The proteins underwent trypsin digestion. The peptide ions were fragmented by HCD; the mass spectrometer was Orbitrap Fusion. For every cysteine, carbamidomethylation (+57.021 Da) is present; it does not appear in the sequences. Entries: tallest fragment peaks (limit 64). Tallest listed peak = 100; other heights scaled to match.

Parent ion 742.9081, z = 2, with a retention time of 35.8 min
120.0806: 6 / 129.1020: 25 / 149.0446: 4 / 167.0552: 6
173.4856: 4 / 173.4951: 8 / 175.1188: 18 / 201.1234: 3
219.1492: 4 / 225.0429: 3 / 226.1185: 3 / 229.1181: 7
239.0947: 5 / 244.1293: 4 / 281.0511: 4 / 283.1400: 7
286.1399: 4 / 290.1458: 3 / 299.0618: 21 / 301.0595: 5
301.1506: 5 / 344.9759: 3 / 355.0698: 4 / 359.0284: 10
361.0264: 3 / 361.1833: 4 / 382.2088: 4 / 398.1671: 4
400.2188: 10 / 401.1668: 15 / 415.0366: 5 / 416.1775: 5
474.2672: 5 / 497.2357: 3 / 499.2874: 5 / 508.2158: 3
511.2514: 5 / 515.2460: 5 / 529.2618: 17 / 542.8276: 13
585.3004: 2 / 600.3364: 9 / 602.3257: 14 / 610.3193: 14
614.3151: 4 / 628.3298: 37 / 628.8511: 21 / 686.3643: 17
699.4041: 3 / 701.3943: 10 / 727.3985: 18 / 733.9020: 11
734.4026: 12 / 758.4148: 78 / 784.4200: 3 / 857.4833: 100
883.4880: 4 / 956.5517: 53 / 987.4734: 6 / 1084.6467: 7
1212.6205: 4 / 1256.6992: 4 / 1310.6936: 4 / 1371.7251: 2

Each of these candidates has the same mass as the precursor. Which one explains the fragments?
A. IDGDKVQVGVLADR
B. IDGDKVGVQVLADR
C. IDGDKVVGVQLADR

C, sequence IDGDKVVGVQLADR.

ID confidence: 99%
Marked peaks:
175.1188 → y1
201.1234 → a2
229.1181 → b2
244.1293 → internal DK
286.1399 → b3
290.1458 → y2
301.1506 → internal GDK
361.1833 → y3
400.2188 → internal GDKV
401.1668 → b4
416.1775 → internal DGDK
474.2672 → y4
511.2514 → b5-H2O
529.2618 → b5
542.8276 → y10++
585.3004 → y5-NH3
600.3364 → y11++
602.3257 → y5
610.3193 → b6-H2O
628.3298 → b6
628.8511 → y12++
686.3643 → y13++
699.4041 → a7
701.3943 → y6
727.3985 → b7
733.9020 → prec-H2O++
734.4026 → prec-H2O++ isotope
758.4148 → y7
784.4200 → b8
857.4833 → y8
883.4880 → b9
956.5517 → y9
1084.6467 → y10
1256.6992 → y12
1310.6936 → b13
1371.7251 → y13